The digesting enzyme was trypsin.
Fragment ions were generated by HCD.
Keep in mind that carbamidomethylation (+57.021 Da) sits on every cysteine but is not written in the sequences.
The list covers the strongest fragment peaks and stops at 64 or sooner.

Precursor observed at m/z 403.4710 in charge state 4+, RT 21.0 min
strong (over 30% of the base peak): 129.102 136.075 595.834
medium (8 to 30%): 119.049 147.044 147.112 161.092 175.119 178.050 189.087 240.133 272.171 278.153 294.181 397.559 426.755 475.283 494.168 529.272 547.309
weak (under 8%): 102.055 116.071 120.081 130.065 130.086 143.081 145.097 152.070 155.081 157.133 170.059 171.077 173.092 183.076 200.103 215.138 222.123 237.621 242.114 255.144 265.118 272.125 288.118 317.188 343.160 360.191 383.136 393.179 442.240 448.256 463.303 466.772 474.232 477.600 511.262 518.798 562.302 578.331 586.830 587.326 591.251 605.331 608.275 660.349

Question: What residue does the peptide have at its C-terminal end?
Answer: Arginine [R].

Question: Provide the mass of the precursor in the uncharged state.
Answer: It comes to 1609.855 Da, via (m/z − 1.00728) × 4.

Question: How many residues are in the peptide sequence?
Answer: Residues: 14.

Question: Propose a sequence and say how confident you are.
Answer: {"YEKPGSPPREVVPR": "99%"}

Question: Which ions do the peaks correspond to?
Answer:
- 595.834: y_11(2+)
- 136.075: imm Y
- 475.283: y_8(2+)
- 426.755: y_7(2+)
- 547.309: y_10(2+)
- 397.559: y_11(3+)
- 175.119: y_1
- 272.171: y_2
- 155.081: PG internal
- 518.798: y_9(2+)
- 587.326: y_11-NH3(2+)
- 466.772: y_8-NH3(2+)
- 586.830: y_11-H2O(2+)
- 265.118: a_2
- 255.144: y_2-NH3
- 317.188: y_8(3+)
- 102.055: imm E
- 242.114: PGS internal

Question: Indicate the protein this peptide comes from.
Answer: Fibronectin (FN1, P02751), residues 2028 to 2041.